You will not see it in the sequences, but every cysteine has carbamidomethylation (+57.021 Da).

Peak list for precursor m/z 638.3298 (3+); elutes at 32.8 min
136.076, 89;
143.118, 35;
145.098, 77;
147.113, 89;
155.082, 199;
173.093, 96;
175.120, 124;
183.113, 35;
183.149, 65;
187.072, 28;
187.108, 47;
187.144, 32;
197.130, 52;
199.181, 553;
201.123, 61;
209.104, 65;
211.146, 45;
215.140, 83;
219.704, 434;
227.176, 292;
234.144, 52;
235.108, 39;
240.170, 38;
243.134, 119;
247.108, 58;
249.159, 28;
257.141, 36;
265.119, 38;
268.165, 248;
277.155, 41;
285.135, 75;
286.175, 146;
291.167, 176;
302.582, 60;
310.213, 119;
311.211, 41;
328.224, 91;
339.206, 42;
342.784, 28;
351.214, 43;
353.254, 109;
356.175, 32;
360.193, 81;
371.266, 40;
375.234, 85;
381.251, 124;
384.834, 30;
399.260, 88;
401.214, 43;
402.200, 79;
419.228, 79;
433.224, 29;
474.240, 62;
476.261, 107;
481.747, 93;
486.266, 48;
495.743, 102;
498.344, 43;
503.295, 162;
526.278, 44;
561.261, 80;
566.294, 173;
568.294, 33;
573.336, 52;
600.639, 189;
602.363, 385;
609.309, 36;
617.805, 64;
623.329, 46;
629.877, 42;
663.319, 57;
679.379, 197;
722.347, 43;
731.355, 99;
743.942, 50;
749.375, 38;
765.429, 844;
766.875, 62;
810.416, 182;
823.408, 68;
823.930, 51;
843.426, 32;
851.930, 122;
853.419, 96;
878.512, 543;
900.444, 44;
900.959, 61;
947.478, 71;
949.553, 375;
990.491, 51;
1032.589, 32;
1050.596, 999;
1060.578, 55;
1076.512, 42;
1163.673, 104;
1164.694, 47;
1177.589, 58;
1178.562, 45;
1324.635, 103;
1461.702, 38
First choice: IPGLAHFTEHMLFQGSK, probability 99%
Modified residues: none | Monoisotopic mass: 1911.9665 Da | Precursor mass error: +0.5 ppm | Cleavages seen: 16 of 16 | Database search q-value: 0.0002 | Order not fixed by the main ion series: none
Explained peaks:
| m/z | ion |
|---|---|
| 147.113 | y1 |
| 183.149 | a2 |
| 211.146 | b2 |
| 234.144 | y2 |
| 240.170 | a3 |
| 268.165 | b3 |
| 286.175 | b6-H2O 2+ |
| 291.167 | y3 |
| 353.254 | a4 |
| 356.175 | int. AHF |
| 381.251 | b4 |
| 401.214 | y4-H2O |
| 402.200 | y4-NH3 |
| 419.228 | y4 |
| 474.240 | y8 2+ |
| 476.261 | int. PGLAH |
| 566.294 | y5 |
| 600.639 | y16 3+ |
| 617.805 | b11 2+ |
| 623.329 | int. PGLAHF |
| 679.379 | y6 |
| 722.347 | y12-H2O 2+ |
| 731.355 | y12 2+ |
| 766.875 | y13 2+ |
| 810.416 | y7 |
| 823.408 | y14 2+ |
| 851.930 | y15 2+ |
| 900.444 | y16 2+ |
| 947.478 | y8 |
| 1076.512 | y9 |
| 1177.589 | y10 |
| 1324.635 | y11 |
| 1461.702 | y12 |

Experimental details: Organism(s): Toxoplasma gondii RH. The study identifies interaction partners of the Toxoplasma gondii protein VMP1. Anti-HA immunoprecipitates from parasites expressing auxin-degradable, HA-tagged VMP1 (not treated with auxin) were compared with immunoprecipitates from the untagged parental line, in three experiments each. Experimental condition: strain: RH TIR1; material: tachyzoites grown in human foreskin fibroblasts; genotype: parental (RHTIR1); treatment: no auxin (IAA); time: 48 h post-infection; extract: anti-HA immunoprecipitate. The protease used was trypsin. How were the spectra acquired? On Q Exactive HF, using HCD.